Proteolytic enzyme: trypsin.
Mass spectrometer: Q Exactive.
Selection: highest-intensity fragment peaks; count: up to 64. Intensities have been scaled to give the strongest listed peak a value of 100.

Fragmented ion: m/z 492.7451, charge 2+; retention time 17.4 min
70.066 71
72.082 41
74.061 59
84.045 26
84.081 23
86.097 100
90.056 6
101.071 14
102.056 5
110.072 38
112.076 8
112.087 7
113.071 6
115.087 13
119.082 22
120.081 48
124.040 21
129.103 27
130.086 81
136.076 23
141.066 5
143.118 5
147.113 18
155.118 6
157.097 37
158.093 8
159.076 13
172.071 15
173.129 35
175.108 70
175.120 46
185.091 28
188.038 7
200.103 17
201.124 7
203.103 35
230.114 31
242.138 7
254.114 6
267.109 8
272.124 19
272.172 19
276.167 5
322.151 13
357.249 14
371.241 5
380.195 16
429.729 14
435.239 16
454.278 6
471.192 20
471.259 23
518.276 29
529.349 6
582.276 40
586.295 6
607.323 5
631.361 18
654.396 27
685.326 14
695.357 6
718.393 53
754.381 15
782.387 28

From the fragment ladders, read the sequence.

From precursor m/z 492.7451 and charge 2+, the neutral mass comes to 983.476 Da.

y ions in order from the C-terminus, measured from water plus a proton (19.018):
y1 175.120: +156.102 = R
y2 322.151: +147.031 = M(+15.99)
y3 435.239: +113.088 = L/I
y4 582.276: +147.037 = M(+15.99)
y5 695.357: +113.081 = L/I
y6 782.387: +87.030 = S
MH+ exceeds the last y ion by 202.10, corresponding to a gap that fits A + M, or T + T (order open)

These singly charged ions give only part of the sequence: <202.10>SLM[Oxidation]LM[Oxidation]R. L = Leu or Ile.

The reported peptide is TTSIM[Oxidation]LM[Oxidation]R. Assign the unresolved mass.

Gap 202.10 -> TT (202.095)
Total: 983.478 Da calculated, 983.476 Da from the precursor.

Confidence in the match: 99%
What each peak is:
86.097 immonium L/I
175.108 a2
74.061 a1
718.393 y6-CH4SO
175.120 y1
582.276 y4
203.103 b2
518.276 y4-CH4SO
185.091 b2-H2O
782.387 y6
272.124 b3-H2O
631.361 y5-CH4SO
435.239 y3
322.151 y2
158.093 y1-NH3
112.087 immonium R-NH3
695.357 y5
371.241 y3-CH4SO